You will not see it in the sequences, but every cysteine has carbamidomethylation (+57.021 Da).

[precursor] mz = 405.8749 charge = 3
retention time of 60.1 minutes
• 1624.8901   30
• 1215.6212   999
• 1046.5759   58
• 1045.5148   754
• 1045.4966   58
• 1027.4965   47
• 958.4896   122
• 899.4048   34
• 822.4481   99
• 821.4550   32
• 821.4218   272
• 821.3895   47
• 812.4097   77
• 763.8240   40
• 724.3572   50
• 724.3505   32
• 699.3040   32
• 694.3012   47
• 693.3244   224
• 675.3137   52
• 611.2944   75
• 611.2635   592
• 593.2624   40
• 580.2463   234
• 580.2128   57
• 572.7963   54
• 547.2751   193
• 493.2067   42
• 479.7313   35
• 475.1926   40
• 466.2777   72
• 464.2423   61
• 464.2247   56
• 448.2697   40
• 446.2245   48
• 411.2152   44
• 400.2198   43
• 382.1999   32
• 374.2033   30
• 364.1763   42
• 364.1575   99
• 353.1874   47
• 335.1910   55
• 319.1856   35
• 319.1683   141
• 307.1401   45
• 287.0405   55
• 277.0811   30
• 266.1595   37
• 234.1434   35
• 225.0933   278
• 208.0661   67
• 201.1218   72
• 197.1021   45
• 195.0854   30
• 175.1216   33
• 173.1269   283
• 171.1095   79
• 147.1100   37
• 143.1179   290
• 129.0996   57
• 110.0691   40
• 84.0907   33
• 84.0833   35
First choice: AVSHKISEGCK
Estimated probability: 99%
Molecular formula: C50H86N16O17S; Precursor error: -4.0 ppm; Matched intensity: 50%; Cleavages seen: 9 of 10; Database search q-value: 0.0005; Protein: Co-chaperonin GroES (groES, P0A0R3)
Assigned peaks:
y1 147.1100
y2 307.1401
y4 493.2067
y5 580.2463
y6 693.3244
y7 821.4218
y7++ 411.2152
y8 958.4896
y9 1045.5148
y10++ 572.7963
y10+++ 382.1999
b2 171.1095
y4-H2O 475.1926
y6-H2O 675.3137
y9-H2O 1027.4965
a2 143.1179
precursor 1215.6212
SHKI internal 466.2777
Imm-H 110.0691

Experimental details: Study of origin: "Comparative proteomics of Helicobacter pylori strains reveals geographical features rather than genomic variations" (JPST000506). The study profiles the whole proteomes of 7 Helicobacter pylori strains by LC-MS/MS. It searches the data against a non-redundant tryptic peptide database built from 52 sequenced H. pylori genomes, so that strains without a sequenced genome can also be analysed. Strains are clustered by proteome profile and compared with genome-based clustering, and phosphorylation sites are identified. Experimental condition: organism: Helicobacter pylori. The proteins had been digested by trypsin.